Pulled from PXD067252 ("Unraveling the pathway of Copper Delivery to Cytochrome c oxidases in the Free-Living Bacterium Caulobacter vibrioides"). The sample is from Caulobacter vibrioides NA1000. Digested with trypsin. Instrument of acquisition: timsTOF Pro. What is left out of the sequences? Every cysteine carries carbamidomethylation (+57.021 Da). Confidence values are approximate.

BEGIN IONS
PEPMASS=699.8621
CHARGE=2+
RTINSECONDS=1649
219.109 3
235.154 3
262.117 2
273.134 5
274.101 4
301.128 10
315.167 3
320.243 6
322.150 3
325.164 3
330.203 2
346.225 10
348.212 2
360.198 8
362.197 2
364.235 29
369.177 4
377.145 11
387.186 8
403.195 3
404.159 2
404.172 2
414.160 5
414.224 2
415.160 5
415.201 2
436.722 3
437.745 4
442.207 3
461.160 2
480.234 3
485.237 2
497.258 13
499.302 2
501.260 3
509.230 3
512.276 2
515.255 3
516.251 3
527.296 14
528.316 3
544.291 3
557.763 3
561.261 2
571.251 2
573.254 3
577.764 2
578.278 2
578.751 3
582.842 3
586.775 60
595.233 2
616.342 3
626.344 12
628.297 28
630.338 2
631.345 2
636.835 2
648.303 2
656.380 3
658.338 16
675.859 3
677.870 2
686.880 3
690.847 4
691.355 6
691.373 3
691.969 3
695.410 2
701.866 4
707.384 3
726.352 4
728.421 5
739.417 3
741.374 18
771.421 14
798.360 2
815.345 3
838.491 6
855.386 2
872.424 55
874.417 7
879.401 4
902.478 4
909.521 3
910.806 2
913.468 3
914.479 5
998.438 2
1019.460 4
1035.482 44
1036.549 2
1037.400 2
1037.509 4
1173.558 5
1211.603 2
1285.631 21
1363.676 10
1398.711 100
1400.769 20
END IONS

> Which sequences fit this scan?
LLHYMIMHQGR, 99%

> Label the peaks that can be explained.
273.134 int(HY-CO); 301.128 int(HY); 346.225 b3-H2O; 360.198 y3; 364.235 b3; 480.234 y4-NH3; 497.258 y4; 499.302 a4; 527.296 b4; 586.775 y9++; 628.297 y5; 658.338 b5; 690.847 precursor-H2O++; 691.355 precursor-NH3++; 741.374 y6; 771.421 b6; 855.386 y7-NH3; 872.424 y7; 1035.482 y8; 1285.631 y10; 1398.711 precursor
Likely co-fragmented peptide: FGGDLAVIHADRK (2+, m/z 699.88): 262.117 b3; 377.145 b4; 739.417 y6; 838.491 y7; 909.521 y8